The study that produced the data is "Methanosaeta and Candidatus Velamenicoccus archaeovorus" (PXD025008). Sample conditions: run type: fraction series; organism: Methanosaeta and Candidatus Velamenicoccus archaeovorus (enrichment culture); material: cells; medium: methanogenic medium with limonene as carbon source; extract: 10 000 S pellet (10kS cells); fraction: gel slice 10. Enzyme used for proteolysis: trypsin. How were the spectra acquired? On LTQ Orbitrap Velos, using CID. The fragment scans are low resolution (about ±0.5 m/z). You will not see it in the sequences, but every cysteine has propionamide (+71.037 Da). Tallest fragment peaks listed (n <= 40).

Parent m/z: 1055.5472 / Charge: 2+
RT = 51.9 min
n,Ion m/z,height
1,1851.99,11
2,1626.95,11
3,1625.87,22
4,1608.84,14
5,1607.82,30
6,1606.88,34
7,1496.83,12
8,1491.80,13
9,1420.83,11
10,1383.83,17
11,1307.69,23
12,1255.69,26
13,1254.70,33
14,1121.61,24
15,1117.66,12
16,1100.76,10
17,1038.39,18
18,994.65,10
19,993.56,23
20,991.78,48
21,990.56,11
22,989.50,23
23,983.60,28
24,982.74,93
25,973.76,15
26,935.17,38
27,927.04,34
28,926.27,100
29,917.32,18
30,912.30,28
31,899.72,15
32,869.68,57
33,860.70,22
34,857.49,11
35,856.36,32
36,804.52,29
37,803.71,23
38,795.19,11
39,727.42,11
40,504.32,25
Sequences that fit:
  KIAGDELEHQGELADMIIK | 0.99
Monoisotopic mass: 2109.0776 Da; Error: +1.1 ppm; Explained intensity: 73%; Bonds covered: 14 of 18; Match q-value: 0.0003; Order not shown by the fragments: G4-D5, G11-E12, I17-K19
Annotation: 504.32 = y4, 727.42 = b7, 856.36 = b8, 857.49 = b8 M+1, 869.68 = b16^2+, 899.72 = y16^2+, 926.27 = b17^2+ or y17-H2O^2+, 935.17 = y17^2+, 982.74 = b18^2+ or y18-H2O^2+, 989.50 = y9, 990.56 = y9 M+1, 991.78 = y18^2+, 993.56 = b9, 994.65 = b9 M+1, 1117.66 = y10, 1121.61 = b10, 1254.70 = y11, 1255.69 = y11 M+1, 1307.69 = b12, 1383.83 = y12, 1420.83 = b13, 1491.80 = b14, 1496.83 = y13, 1606.88 = b15, 1625.87 = y14, 1626.95 = y14 M+1, 1851.99 = y17-NH3